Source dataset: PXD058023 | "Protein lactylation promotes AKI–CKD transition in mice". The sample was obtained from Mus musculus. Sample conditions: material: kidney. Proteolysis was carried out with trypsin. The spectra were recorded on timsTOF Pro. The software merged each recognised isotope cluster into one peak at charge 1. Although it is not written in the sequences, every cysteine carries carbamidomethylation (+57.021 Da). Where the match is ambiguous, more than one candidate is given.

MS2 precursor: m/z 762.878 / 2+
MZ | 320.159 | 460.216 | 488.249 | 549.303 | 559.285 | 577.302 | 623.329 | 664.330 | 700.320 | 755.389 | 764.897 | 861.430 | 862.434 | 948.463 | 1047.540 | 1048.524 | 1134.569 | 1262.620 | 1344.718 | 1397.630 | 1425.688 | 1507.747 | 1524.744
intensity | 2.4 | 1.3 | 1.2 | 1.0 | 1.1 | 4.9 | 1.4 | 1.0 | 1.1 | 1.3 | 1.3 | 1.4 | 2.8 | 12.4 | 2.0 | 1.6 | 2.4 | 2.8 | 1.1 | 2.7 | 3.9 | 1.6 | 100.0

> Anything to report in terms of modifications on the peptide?
Modified: yes (hydroxyisobutyrylation on K12).

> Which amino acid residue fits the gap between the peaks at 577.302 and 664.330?
That is a gap of 87.028, so it matches serine (S) (residue mass 87.032).

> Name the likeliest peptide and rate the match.
VYGASVSDEDLK(hib)R (confidence 90%)

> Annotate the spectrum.
  320.159 b(3)
  460.216 b(5)-18
  549.303 a(6)
  559.285 b(6)-18
  577.302 b(6)
  664.330 b(7)
  861.430 y(6)
  948.463 y(7)
  1047.540 y(8)
  1134.569 y(9)
  1262.620 y(11)
  1425.688 y(12)
  1524.744 precursor

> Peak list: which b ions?
b3, b6 and b7.

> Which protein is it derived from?
MICOS complex subunit Mic19 (Chchd3, Q9CRB9), residues 52 to 64.